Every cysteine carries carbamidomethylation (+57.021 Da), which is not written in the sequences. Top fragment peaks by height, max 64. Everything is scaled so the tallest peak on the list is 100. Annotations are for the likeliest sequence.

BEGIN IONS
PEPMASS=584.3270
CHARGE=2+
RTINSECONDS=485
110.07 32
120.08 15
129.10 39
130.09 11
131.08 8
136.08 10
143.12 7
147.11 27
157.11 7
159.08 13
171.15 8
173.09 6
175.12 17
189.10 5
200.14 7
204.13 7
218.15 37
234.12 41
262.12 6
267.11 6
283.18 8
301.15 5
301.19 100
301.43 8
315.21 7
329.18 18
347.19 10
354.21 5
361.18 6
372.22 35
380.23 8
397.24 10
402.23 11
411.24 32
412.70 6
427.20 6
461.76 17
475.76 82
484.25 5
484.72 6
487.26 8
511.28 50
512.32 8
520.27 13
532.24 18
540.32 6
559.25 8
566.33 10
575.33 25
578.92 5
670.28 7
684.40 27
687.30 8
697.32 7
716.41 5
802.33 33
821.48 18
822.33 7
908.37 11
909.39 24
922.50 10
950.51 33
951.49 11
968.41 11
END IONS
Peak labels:
147.11,y1
218.15,y2
347.19,y3
484.25,y4
512.32,b4
684.40,b6
411.24,b7(2+)
950.51,b8
475.76,b8(2+)
511.28,b9(2+)
129.10,y1-H2O
130.09,y1-NH3
200.14,y2-H2O
329.18,y3-H2O
566.33,b5-NH3
283.18,b5-H2O(2+)
402.23,b7-H2O(2+)
575.33,parent-H2O(2+)
173.09,AT internal
267.11,HE internal
110.07,imm. H
Peptide candidates:
1. RLIEATHEAK	0.99
Modifications: none | Molecular formula: C50H86N16O16 | Explained intensity: 46% | Bonds covered: 5 of 9 | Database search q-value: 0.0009 | From protein: Glyoxylate reductase/hydroxypyruvate reductase (grhprb, F1QYH7) | Position in protein: 158-167 | Neutral mass: 1166.639 Da | Residues the ladder does not order: R1-E4, A5-T6

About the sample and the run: Organism(s): Danio rerio. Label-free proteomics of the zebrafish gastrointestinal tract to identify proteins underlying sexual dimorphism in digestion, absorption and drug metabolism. Sample details: material: gastrointestinal tract. Digested with trypsin. Measured on Q Exactive HF (HCD).